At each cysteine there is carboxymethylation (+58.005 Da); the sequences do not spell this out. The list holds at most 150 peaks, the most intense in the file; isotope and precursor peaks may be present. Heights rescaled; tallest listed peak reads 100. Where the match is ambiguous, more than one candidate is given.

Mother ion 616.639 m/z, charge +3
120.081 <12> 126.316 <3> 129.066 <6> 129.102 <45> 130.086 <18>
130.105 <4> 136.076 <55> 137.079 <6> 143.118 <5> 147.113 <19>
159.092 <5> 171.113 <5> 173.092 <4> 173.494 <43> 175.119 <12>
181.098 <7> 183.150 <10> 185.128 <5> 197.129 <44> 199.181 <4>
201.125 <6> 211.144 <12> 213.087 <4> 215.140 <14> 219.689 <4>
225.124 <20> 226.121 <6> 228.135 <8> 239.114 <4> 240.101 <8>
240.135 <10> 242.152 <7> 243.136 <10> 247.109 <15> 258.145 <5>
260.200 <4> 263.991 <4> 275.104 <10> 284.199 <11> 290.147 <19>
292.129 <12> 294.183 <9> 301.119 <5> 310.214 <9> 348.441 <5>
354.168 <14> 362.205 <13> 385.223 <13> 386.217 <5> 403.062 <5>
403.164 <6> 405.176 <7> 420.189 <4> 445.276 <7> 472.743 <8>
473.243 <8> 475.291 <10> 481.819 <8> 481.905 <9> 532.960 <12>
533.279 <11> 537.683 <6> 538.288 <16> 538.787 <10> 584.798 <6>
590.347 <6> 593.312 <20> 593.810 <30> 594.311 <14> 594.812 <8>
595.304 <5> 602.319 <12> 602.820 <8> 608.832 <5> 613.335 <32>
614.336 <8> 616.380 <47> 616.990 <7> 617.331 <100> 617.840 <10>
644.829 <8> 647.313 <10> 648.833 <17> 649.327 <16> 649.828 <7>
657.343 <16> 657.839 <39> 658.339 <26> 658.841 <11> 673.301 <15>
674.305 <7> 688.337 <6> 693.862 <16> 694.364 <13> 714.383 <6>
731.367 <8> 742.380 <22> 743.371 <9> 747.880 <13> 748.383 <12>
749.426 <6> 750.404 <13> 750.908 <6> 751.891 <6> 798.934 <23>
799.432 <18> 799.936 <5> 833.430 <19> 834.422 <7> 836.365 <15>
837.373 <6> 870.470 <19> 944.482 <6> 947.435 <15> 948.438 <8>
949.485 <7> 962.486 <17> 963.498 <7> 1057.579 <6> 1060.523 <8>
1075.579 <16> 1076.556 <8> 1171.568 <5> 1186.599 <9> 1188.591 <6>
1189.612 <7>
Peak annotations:
147.11: y1 +K
362.21: y3 +SQ
475.29: y4 +L
962.49: y8
1075.58: y9 +L
538.29: y9++
602.32: y10++ +Q
747.88: y12++ +YQ
225.12: b2 +[Gln->pyro-Glu]-QL
354.17: b3 +E
129.10: y1-H2O
130.09: y1-NH3
258.15: y2-NH3
173.09: y3-NH3++
944.48: y8-H2O
472.74: y8-H2O++
1186.60: y10-NH3
593.31: y10-H2O++
593.81: y10-NH3++
657.34: y11-H2O++
657.84: y11-NH3++
197.13: a2
420.19: YQQ internal
533.28: YQQL internal
136.08: imm. Y
130.11: y1-H2O isotope
137.08: imm. Y isotope
473.24: y8-H2O++ isotope
538.79: y9++ isotope
594.31: y10-NH3++ isotope
594.81: y10-NH3++ 2nd isotope
602.82: y10++ isotope
658.34: y11-NH3++ isotope
658.84: y11-NH3++ 2nd isotope
748.38: y12++ isotope
963.50: y8 isotope
Match: [Gln->pyro-Glu]-QLEYQQLEDDKLSQK
ID confidence: high
Molecular formula: C80H126N20O30
Cleavages seen: 8 of 14
From protein: Band 4.1-like protein 3 (EPB41L3, Q9Y2J2)
Location: 76-90
Measured neutral mass: 1846.895 Da
Residues whose order the peaks leave open: Q1-L2, Y4-Q5, E8-K11, S13-Q14
Likely co-fragmented peptide: RLDIDEKPLVVQLNWNKDDR, charge 4, m/z 617.33; its peaks: y1 175.12, y2 290.15, b3 385.22, y3 405.18, b5 613.34, y5 647.31, b6 742.38, b7 870.47, y7 947.44, y8 1060.52

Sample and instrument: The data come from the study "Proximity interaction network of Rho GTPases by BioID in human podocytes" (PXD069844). The biological material was derived from Homo sapiens. Conditions of this sample: material: immortalized podocytes, streptavidin pulldown; treatment: BioID bait Rac1; genotype: nucleotide-free mutant. The protease used was trypsin. Note that the instrument was Orbitrap Fusion.